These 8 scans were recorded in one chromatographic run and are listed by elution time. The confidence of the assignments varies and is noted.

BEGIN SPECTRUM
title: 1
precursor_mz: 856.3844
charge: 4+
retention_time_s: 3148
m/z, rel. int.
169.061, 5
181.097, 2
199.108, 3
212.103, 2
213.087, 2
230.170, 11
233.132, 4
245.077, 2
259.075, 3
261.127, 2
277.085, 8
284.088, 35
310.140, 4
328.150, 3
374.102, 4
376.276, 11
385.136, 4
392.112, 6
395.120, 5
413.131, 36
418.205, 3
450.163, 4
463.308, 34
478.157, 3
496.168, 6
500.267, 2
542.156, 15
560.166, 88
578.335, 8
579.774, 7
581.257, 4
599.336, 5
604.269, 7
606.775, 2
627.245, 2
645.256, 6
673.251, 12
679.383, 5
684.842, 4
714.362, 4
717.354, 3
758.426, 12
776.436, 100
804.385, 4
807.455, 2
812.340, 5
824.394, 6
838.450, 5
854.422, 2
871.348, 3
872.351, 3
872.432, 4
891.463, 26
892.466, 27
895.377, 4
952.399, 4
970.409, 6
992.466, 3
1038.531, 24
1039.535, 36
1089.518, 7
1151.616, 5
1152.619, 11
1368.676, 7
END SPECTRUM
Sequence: [TMT6plex]-SNS[Phospho]VDTGPSSSLSTPTEPLS[Phospho]PTSSLGEERN
Posterior probability: 50%
Next best: [TMT6plex]-S[Phospho]NSVDTGPSSSLSTPTEPLS[Phospho]PTSSLGEERN, 35%
Protein's organism: Mus musculus
Explained peaks (top candidate):
ion	m/z
whole tag	230.170
y11-98^2	579.774
y13-98	1368.676
y5	604.269
y10	1089.518
b7	970.409
b5	812.340
b4-98	599.336
b7-18	952.399
y13-98^2	684.842
b7-98	872.432
y7	804.385
b6-18	895.377
b5-98	714.362
y3	418.205
y9	992.466
y6	717.354
b3-98	500.267

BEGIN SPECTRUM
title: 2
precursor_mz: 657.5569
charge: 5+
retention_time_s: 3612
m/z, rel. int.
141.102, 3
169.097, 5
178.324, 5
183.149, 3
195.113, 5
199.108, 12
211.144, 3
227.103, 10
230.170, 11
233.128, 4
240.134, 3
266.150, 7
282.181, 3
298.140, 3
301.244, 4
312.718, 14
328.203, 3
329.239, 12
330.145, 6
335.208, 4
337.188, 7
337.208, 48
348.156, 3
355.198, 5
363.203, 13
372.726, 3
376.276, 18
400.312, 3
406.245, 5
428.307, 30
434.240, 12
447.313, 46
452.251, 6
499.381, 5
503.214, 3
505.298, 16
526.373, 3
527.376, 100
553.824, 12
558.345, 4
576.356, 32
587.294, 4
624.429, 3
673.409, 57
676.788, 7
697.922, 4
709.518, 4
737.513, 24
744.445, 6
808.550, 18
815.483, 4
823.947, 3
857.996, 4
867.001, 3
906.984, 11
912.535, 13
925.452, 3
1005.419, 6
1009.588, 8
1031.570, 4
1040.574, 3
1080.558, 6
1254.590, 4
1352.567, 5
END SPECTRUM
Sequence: [TMT6plex]-VVVPIAPTYRS[Phospho]PGPSPYSPPPAAPEAK[TMT6plex]
Posterior probability: 85%
Next best: [TMT6plex]-VVVPIAPT[Phospho]YRSPGPSPYSPPPAAPEAK[TMT6plex], 15%
Protein's organism: Mus musculus
Explained peaks (top candidate):
ion	m/z
b3	527.376
y4	673.409
y4^2	337.208
y2	447.313
y3	576.356
b2	428.307
b5	737.513
y1	376.276
b6	808.550
y8^2	505.298
internal-PPPA	363.203
y7	912.535
y9^2	553.824
b1	329.239
internal-PT	199.108
internal-PPPAA	434.240
b15-18^2	906.984
whole tag	230.170
internal-PE	227.103
y8	1009.588
internal-PPAA	337.188
internal-PPA	266.150
y5	744.445
internal-SPY-18	330.145
b18-18^2	1080.558
internal-PP	195.113
a3	499.381
internal-AP	169.097
b11-98^2	697.922
y3-18	558.345
a1	301.244
y6	815.483
a5	709.518
internal-SPY	348.156
internal-PI-28	183.149
internal-PAA	240.134
b15-98^2	867.001
b4	624.429
y5^2	372.726
b18-98^2	1040.574
y4-18^2	328.203
internal-PIA	282.181
a2	400.312
b13^2	823.947
internal-AP-28	141.102
internal-PI	211.144
internal-APE	298.140

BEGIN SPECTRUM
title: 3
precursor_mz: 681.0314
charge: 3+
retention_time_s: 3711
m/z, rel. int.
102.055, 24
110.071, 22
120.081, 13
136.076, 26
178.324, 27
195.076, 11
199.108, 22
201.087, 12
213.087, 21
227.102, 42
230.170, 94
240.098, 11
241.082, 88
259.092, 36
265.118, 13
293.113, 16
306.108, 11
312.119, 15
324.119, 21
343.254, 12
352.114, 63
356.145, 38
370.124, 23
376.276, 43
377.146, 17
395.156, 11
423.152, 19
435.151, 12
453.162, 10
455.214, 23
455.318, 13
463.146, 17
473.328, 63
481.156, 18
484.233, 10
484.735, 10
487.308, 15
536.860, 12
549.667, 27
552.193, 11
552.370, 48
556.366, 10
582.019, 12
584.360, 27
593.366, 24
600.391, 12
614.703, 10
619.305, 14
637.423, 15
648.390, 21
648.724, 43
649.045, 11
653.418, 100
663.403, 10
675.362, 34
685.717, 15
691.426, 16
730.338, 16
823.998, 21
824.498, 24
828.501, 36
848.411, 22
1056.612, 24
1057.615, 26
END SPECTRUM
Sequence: [TMT6plex]-LLGSIDIDHTQY[Phospho]K[TMT6plex]
Posterior probability: 99%
Next best: n/a
Explained peaks:
ion	m/z
whole tag	230.170
y1	376.276
b6	828.501
b8 13C	1057.615
immonium Y	136.076
b8	1056.612
immonium H	110.071
y4	848.411
y3-17	730.338
y2	619.305
b1	343.254
b4	600.391
y5-18^2 13C	484.735
y5-18^2	484.233

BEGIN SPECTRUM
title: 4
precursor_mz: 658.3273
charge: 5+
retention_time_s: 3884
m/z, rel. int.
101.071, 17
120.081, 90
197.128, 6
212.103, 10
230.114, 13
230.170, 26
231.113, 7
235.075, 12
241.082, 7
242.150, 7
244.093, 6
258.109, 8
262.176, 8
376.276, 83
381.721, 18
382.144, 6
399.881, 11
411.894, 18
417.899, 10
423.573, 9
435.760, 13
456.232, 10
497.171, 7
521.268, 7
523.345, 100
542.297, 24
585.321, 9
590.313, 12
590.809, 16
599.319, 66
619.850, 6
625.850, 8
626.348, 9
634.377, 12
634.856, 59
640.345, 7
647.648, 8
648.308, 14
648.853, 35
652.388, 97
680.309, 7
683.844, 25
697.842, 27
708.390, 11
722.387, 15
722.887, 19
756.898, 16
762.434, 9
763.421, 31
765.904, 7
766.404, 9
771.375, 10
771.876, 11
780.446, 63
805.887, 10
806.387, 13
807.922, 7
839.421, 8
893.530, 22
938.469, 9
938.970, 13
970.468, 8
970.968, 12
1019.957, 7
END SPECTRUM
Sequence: [TMT6plex]-RRAGAEGSS[Phospho]NVFSM[Oxidation]FDQTQIQEFK[TMT6plex]
Posterior probability: 50%
Next best: [TMT6plex]-RRAGAEGS[Phospho]SNVFSM[Oxidation]FDQTQIQEFK[TMT6plex], 50%
Protein's organism: Mus musculus
Explained peaks (top candidate):
ion	m/z
y2	523.345
y3	652.388
immonium F	120.081
y1	376.276
b10-98^2	599.319
y4	780.446
b11-98^2	648.853
y4-17	763.421
b11^2	697.842
whole tag	230.170
b9-98^2	542.297
y5	893.530
b12-98^2 13C	722.887
y4-18^2	381.721
immonium Q	101.071
y10^2	756.898
b12-98^2	722.387
b10^2	648.308
internal-QT	230.114
y13-18^2 13C	938.970
b6^2	435.760
b13-18^2 13C	806.387
y3-18	634.377
internal-SM[Oxidation]	235.075
b16-98^2 13C	970.968
b12^2 13C	771.876
b12^2	771.375
internal-QT-18	212.103
b13-18^2	805.887
y8^2 13C	626.348
y4-18	762.434
y13-18^2	938.469
b13-98^2 13C	766.404
internal-QE	258.109
b14-98^2	839.421
y2^2	262.176
b16-98^2	970.468
y8^2	625.850
internal-QI	242.150
internal-SM[Oxidation]FD	497.171
b13-98^2	765.904
internal-DQ	244.093
internal-FSM[Oxidation]	382.144

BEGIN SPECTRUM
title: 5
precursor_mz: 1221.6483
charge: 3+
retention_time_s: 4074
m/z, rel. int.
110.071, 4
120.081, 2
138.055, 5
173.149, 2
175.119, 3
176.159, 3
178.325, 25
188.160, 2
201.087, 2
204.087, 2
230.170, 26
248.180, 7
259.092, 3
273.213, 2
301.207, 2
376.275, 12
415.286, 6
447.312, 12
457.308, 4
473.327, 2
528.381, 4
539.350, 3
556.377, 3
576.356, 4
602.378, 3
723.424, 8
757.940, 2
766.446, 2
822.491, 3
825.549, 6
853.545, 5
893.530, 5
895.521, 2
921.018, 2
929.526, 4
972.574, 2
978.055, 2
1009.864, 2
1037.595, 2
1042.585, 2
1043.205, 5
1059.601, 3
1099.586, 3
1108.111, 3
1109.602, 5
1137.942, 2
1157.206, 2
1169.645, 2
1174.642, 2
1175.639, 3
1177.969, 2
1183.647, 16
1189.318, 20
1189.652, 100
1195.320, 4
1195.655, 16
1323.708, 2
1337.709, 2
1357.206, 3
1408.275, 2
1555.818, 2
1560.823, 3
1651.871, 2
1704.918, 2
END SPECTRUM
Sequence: [TMT6plex]-ARVPTVPPRPGSSLSGS[Phospho]IENLESEAVFEAK[TMT6plex]
Posterior probability: 55%
Next best: [TMT6plex]-ARVPTVPPRPGSSLS[Phospho]GSIENLESEAVFEAK[TMT6plex], 40%
Protein's organism: Mus musculus
Explained peaks (top candidate):
ion	m/z
whole tag	230.170
y2	447.312
y1	376.275
y4	723.424
a6	825.549
y6	893.530
y8	1109.602
b6	853.545
b2	457.308
a3	528.381
y3	576.356
b17-98^2	929.526
b9^2	602.378
b3	556.377
b3-17	539.350
y5	822.491
b19^2	1099.586
immonium F	120.081
b13-17^2	757.940
a1	273.213
b1	301.207
b13^2	766.446

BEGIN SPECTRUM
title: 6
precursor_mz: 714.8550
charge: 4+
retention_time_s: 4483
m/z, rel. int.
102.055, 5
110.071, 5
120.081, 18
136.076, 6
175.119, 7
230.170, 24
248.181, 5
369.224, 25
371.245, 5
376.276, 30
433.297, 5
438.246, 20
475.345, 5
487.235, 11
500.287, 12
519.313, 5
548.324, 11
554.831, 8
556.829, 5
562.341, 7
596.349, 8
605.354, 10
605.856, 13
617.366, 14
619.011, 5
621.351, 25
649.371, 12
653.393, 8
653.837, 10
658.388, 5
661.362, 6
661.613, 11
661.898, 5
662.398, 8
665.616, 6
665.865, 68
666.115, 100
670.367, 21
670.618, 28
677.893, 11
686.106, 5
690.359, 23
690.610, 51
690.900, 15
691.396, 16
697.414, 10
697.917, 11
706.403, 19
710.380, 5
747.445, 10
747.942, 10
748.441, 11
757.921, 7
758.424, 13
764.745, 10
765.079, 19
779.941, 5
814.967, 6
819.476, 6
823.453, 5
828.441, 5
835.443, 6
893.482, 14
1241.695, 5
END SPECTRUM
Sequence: [TMT6plex]-LRLEEELELGFSAS[Phospho]PPSRS[Phospho]PPR
Posterior probability: 70%
Next best: [TMT6plex]-LRLEEELELGFSAS[Phospho]PPS[Phospho]RSPPR, 25%
Protein's organism: Mus musculus
Explained peaks (top candidate):
ion	m/z
parent-98^4 13C	690.610
y3	369.224
b8^2	621.351
whole tag	230.170
parent-98^4	690.359
y4-98	438.246
b10^2	706.403
immonium F	120.081
b14-98^2	893.482
b6^2	500.287
y8^2	487.235
b9^2	677.893
y1	175.119
immonium E	102.055
b7^2	556.829
b8	1241.695
b12^2	823.453
b4^2	371.245
b11^2	779.941

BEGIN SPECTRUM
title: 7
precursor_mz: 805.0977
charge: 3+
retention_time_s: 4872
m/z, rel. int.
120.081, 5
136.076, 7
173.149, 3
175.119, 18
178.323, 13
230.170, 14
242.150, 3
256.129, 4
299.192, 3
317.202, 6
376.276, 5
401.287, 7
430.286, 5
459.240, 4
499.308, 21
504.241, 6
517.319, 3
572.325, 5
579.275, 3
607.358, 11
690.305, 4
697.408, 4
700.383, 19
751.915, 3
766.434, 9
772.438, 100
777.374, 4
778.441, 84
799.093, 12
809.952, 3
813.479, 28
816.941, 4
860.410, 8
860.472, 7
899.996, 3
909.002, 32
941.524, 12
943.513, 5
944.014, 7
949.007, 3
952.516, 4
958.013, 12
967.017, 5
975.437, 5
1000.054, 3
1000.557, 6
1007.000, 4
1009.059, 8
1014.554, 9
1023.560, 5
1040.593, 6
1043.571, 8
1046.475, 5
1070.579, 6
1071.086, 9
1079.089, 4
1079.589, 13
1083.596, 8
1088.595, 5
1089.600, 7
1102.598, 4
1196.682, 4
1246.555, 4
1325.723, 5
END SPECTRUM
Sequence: [TMT6plex]-SLS[Phospho]PTYIELMRPVSELIR
Posterior probability: 85%
Next best: [TMT6plex]-SLSPT[Phospho]YIELMRPVSELIR, 15%
Protein's organism: Mus musculus
Explained peaks (top candidate):
ion	m/z
parent-98^3	772.438
y15^2	909.002
y7	813.479
b3-98	499.308
y1	175.119
whole tag	230.170
b15-98^2	958.013
parent-18^3	799.093
y10^2	607.358
b16-98^2	1014.554
y9-17	1083.596
immonium Y	136.076
y3	401.287
y14^2	860.472
y16-98^2 13C	944.014
y17-98^2 13C	1000.557
b1	317.202
y11-17	1325.723
y16-98^2	943.513
b2	430.286
b15^2	1007.000
b8-98	1102.598
b5-98	697.408
y10-17	1196.682
b5-18	777.374
y17-98^2	1000.054
b3-18	579.275
y13^2	809.952
b11-98^2	751.915
y15-18^2	899.996
Likely interfering peptide: [TMT6plex]-NDLQLQVQAEADGLADAEER, 3+, precursor 805.40. Ions: b2 459.240, y4 504.241, b3 572.325, y6 690.305, b4 700.383, y8 860.410, b6 941.524, y9 975.437, b7 1040.593, y10 1046.475, y12 1246.555

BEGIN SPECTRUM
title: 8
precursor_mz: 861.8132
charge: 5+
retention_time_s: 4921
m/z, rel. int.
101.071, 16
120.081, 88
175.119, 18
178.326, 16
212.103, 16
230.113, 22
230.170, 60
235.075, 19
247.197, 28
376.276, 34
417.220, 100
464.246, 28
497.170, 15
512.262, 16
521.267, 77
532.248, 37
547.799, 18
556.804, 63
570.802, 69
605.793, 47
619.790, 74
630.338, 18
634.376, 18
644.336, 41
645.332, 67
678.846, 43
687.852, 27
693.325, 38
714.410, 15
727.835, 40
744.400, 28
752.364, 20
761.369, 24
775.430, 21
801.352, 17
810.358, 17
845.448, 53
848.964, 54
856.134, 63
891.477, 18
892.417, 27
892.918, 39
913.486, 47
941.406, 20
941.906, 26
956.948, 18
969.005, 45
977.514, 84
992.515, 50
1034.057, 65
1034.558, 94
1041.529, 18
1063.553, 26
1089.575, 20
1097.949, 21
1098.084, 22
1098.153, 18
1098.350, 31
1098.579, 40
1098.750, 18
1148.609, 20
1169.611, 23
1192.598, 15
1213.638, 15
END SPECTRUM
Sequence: [TMT6plex]-RAGAEGS[Phospho]SNVFSM[Oxidation]FDQTQIQEFK[TMT6plex]EAFTVIDQNR
Posterior probability: 45%
Next best: [TMT6plex]-RAGAEGSS[Phospho]NVFSM[Oxidation]FDQTQIQEFK[TMT6plex]EAFTVIDQNR, 45%
Protein's organism: Mus musculus
Explained peaks (top candidate):
ion	m/z
y3	417.220
y15^2 13C	1034.558
immonium F	120.081
y14^2	977.514
b9-98^2	521.267
b10^2	619.790
b10-98^2	570.802
y5	645.332
y15^2	1034.057
whole tag	230.170
y12^2	848.964
y7	845.448
y8	992.515
y13^2	913.486
y14-17^2	969.005
b11-98^2	644.336
b12-18^2	727.835
y16^2 13C	1098.579
b15-98^2 13C	892.918
b11^2	693.325
y4	532.248
y6	744.400
b8-98^2	464.246
b15-98^2	892.417
b12-98^2	687.852
y9	1063.553
b15^2 13C	941.906
b13-98^2	761.369
internal-QT	230.113
y16^2	1098.084
y11^2	775.430
y16-17^2	1089.575
b15^2	941.406
y17^2	1148.609
internal-SM[Oxidation]	235.075
y1	175.119
internal-EFK[TMT6plex]	634.376
b9-98	1041.529
b13-18^2	801.352
b13^2	810.358
internal-QT-18	212.103
immonium Q	101.071
b5	714.410
y10	1192.598
internal-SM[Oxidation]FD	497.170

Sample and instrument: The sample was taken from Mus musculus. Recorded for this sample: strain: C57BL/6J; material: quadriceps muscle; extract: TiO2 phosphopeptide enrichment (acetyl-lysine flow-through); sex: male; mixed groups: young, aged, aged + Corylin, pooled reference. Enzymatic digestion was performed using trypsin. Instrument: Orbitrap Fusion Lumos.